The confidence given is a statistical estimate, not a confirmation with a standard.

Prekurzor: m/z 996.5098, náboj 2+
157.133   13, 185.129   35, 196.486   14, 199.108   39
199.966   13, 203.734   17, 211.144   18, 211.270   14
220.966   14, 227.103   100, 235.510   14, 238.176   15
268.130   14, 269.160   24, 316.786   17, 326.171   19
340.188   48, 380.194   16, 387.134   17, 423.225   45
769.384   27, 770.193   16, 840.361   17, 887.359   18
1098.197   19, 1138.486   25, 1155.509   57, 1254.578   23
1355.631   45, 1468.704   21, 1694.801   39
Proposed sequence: LAIPELTVC(cam)PENGSIEHL (0.90)
Modifications: carbamidomethylation on C9
Chemical formula: C87H142N22O29S
Precursor mass error: +0.8 ppm
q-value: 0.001
Species: Caenorhabditis elegans
Order not shown by the fragments: L1-A2, P4-E5, C9-E11, N12-E16, H17-L18
Peak assignments:
mz,ion
157.13,a2
185.13,b2
199.11,PE-CO internal
211.14,IP internal
227.10,PE internal
269.16,y2
340.19,IPE internal
380.19,y3-H2O
387.13,C(cam)PE internal
769.38,y7
1138.49,y10-NH3
1155.51,y10
1254.58,y11
1355.63,y12
1468.70,y13
1694.80,y15

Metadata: Species sampled: Caenorhabditis elegans. Sample conditions: strain: syp-4::ha(ie29); gfp::cosa-1(meIs8); genotype: HA-tagged SYP-4, GFP-tagged COSA-1; material: meiotic nuclei from germline; time: young adult (48 hours after L1); medium: peptone-enriched nematode growth medium with E. coli OP50; treatment: bait: anti-HA antibody (SYP-4::HA); extract: anti-HA immunoprecipitation, in-gel digestion. The enzyme used for digestion was chymotrypsin.